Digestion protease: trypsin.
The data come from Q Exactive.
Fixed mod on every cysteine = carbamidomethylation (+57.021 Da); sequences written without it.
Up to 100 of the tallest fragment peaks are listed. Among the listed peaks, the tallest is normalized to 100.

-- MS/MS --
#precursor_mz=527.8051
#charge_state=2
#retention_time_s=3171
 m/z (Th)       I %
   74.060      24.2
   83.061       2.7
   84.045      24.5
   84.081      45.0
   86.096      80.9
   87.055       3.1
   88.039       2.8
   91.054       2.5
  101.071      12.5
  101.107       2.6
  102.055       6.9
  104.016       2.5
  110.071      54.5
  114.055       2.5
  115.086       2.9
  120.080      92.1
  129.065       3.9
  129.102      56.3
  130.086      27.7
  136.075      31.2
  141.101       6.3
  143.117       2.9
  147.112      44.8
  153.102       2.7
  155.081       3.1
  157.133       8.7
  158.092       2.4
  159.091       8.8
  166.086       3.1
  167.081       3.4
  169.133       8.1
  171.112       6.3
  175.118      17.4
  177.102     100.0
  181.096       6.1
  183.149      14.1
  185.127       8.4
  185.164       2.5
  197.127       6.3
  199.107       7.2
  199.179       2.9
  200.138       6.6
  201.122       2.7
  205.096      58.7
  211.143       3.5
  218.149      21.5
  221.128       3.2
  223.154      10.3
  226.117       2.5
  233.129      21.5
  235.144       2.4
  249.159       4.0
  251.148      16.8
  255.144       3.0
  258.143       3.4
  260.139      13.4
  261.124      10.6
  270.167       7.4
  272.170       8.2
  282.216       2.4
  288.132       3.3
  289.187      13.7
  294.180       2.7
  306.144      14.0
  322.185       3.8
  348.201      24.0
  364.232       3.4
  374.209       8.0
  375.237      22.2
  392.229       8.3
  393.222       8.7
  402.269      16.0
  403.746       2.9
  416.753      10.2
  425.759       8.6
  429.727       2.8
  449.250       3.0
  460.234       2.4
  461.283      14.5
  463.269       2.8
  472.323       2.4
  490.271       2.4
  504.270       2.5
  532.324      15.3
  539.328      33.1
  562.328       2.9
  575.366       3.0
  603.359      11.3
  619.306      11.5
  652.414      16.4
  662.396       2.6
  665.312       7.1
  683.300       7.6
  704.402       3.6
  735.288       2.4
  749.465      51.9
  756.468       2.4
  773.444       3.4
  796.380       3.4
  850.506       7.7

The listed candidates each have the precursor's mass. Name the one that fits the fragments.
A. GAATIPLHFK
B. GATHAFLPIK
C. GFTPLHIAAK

Best fit: C
b and y ions matched: 3 for A, 2 for B and 13 for C.

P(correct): 99%
Peaks accounted for:
mz,ion
74.06,imm. T
84.08,imm. K-NH3
86.10,imm. L/I
101.11,imm. K
110.07,imm. H
120.08,imm. F
129.10,y1-H2O
130.09,y1-NH3
147.11,y1
157.13,int. IA-CO
171.11,int. TP-CO
177.10,a2
181.10,int. TP-H2O
183.15,int. PL-CO
185.13,int. IA
199.11,int. TP
200.14,y2-H2O
201.12,y2-NH3
205.10,b2
211.14,int. PL
218.15,y2
223.15,int. LH-CO
251.15,int. LH
270.17,y5²⁺
288.13,b3-H2O
289.19,y3
306.14,b3
322.19,int. HIA
348.20,int. PLH
364.23,int. LHI
375.24,y7²⁺
393.22,int. HIAA
402.27,y4
416.75,y8-H2O²⁺
425.76,y8²⁺
449.25,int. TPLH
461.28,int. PLHI
532.32,int. PLHIA
539.33,y5
603.36,int. PLHIAA
652.41,y6
749.47,y7
850.51,y8